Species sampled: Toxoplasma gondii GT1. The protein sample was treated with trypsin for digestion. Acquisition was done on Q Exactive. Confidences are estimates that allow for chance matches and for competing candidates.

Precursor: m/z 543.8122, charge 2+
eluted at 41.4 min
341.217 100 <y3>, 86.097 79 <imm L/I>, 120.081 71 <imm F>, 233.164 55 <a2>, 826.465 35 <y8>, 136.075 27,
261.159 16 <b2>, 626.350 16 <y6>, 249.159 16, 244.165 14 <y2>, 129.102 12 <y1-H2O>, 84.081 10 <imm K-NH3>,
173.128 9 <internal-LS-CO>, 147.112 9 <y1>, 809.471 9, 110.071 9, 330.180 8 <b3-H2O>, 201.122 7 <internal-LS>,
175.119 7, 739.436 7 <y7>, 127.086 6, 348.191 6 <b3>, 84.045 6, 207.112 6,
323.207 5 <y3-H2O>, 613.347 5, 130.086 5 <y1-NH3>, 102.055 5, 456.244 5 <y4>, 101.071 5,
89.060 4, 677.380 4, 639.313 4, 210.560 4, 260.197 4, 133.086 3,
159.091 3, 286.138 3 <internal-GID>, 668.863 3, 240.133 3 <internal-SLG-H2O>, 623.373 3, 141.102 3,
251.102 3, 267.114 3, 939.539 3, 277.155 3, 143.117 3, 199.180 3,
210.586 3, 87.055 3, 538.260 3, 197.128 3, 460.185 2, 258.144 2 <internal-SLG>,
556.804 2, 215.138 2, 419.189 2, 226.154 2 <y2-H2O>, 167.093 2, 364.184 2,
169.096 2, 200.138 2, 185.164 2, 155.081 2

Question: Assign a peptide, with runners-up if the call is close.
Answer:
1. FLSLGIDPPK (99%)

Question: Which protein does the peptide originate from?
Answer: Putative 26S proteasome regulatory subunit 7 (TGGT1_277500, S7WFK2), residues 241 to 250.

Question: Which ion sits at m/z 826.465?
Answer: The peak at m/z 826.465 belongs to y8, i.e. the last 8 residues (SLGIDPPK), charge 1+.